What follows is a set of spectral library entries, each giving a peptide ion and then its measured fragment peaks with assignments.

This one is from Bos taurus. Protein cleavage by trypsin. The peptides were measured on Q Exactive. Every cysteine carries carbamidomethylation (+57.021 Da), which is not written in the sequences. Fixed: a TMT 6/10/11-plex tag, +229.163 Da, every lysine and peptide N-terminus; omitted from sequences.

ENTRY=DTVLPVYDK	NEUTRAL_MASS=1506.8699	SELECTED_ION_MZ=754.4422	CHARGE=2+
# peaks
(101.071 46)
(102.055 50)
(110.072 213)
(115.087 73)
(120.081 110)
(136.076 261) [immonium Y]
(157.133 39)
(169.133 53) [int(PV-CO)]
(173.149 48)
(175.120 61)
(175.156 82)
(186.153 41)
(188.160 89)
(197.128 54) [int(PV)]
(226.119 79)
(229.167 46)
(230.170 999) [tag ion]
(248.181 203)
(273.212 64)
(317.202 46) [a1]
(323.172 45)
(345.197 257) [b1]
(376.275 661) [y1]
(402.215 39)
(418.250 103) [a2]
(446.245 328) [b2]
(452.212 42)
(456.801 59)
(460.222 39)
(463.308 94)
(473.331 41)
(491.303 95) [y2]
(493.298 43)
(501.288 61)
(517.318 172) [a3]
(521.292 55)
(544.320 51)
(545.313 460) [b3]
(550.340 37)
(562.663 44)
(562.997 48)
(563.334 34)
(595.687 35)
(596.020 56)
(630.404 81) [a4]
(634.377 37)
(654.366 136) [y3]
(655.361 54)
(657.387 45)
(658.397 404) [b4]
(704.894 37)
(732.437 48)
(745.440 38) [precursor-H2O(2+)]
(761.963 35)
(786.423 50)
(836.464 37)
(843.492 57)
(850.486 451) [y5]
(854.521 46) [b6]
(893.021 68)
(963.572 102) [y6]
(1132.609 52) [b8]
(1350.751 76)
(1351.752 79)
Certainty: 99%

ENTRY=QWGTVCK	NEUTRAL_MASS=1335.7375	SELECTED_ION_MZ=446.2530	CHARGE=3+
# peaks
(101.071 32) [immonium Q]
(102.056 42)
(110.072 424)
(110.097 40)
(113.071 59)
(116.017 90)
(120.081 230)
(132.081 33)
(133.043 152) [immonium C(cam)]
(133.084 33)
(136.076 136)
(138.091 54)
(141.066 43)
(149.045 49)
(155.117 87)
(157.124 51)
(158.093 36)
(159.091 148) [immonium W]
(167.055 129)
(173.128 88) [int(TV-CO)]
(173.149 32)
(175.119 87)
(175.156 74)
(188.160 85)
(195.112 55)
(201.087 37)
(201.123 33) [int(TV)]
(212.139 72)
(225.043 34)
(230.170 886) [tag ion]
(247.198 44)
(248.181 464)
(250.147 53)
(258.660 189)
(260.143 43) [y2-NH3(2+)]
(268.657 85) [y2(2+)]
(313.243 33)
(328.689 82)
(330.234 165) [a1]
(342.018 35)
(358.229 535) [b1]
(359.028 141)
(360.028 324)
(361.026 121)
(364.226 41)
(376.276 660) [y1]
(378.223 229)
(386.259 32)
(438.800 35)
(472.271 147)
(516.315 78) [a2]
(519.280 44) [y2-NH3]
(523.348 36)
(535.302 40)
(536.306 999) [y2]
(541.341 32)
(544.307 198) [b2]
(601.330 363) [b3]
(635.374 121) [y3]
(658.350 96)
(674.382 118) [a4]
(684.367 233) [b4-H2O]
(702.377 214) [b4]
(755.441 35)
Certainty: 99%